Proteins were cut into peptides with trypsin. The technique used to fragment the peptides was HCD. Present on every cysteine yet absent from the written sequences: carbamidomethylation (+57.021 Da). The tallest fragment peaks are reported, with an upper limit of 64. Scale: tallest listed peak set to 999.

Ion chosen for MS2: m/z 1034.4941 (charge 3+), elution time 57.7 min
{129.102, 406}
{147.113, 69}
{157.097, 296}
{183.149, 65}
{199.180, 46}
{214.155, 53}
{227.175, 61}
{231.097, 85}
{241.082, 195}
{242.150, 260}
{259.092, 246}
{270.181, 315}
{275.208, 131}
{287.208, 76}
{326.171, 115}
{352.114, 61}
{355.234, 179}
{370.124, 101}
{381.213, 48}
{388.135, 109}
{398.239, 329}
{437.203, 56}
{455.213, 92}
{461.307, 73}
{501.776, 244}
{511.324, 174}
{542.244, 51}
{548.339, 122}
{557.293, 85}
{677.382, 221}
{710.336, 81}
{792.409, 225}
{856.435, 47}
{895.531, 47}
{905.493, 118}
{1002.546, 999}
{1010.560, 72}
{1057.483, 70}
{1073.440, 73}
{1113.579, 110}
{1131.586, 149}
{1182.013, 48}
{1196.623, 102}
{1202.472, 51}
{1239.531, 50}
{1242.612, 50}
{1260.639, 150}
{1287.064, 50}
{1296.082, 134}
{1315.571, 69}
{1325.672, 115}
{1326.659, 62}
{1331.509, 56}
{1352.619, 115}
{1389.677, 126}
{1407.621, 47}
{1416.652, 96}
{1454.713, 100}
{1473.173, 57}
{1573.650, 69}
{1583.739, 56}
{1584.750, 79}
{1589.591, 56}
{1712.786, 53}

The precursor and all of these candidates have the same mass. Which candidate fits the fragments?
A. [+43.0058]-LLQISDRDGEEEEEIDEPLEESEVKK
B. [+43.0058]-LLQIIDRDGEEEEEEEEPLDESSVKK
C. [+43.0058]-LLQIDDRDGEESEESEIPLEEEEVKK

The answer is B. In terms of matched b and y ions, the counts are 10 for A, 29 for B and 10 for C.

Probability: 99%
Peaks accounted for: a1 129.102 | y1 147.113 | b1 157.097 | internal II-28 199.180 | internal LQ-28 214.155 | internal II 227.175 | internal EE-28 231.097 | internal EE-18 241.082 | internal LQ 242.150 | internal EE 259.092 | b2 270.181 | y2 275.208 | internal PLD 326.171 | internal LQI 355.234 | internal EEE-18 370.124 | b3-17 381.213 | internal EEE 388.135 | b3 398.239 | internal EPLD 455.213 | y4 461.307 | y9^2 501.776 | b4 511.324 | internal PLDES 542.244 | y5 548.339 | y10-18^2 557.293 | y6 677.382 | y7 792.409 | b7 895.531 | y8 905.493 | y9 1002.546 | b8 1010.560 | y10-18 1113.579 | y10 1131.586 | y20^2 1182.013 | b10 1196.623 | y21^2 1239.531 | y11-18 1242.612 | y11 1260.639 | y22-18^2 1287.064 | y22^2 1296.082 | b11 1325.672 | y23^2 1352.619 | y12 1389.677 | y24^2 1416.652 | b12 1454.713 | y25^2 1473.173 | b13 1583.739 | b13 13C 1584.750 | b14 1712.786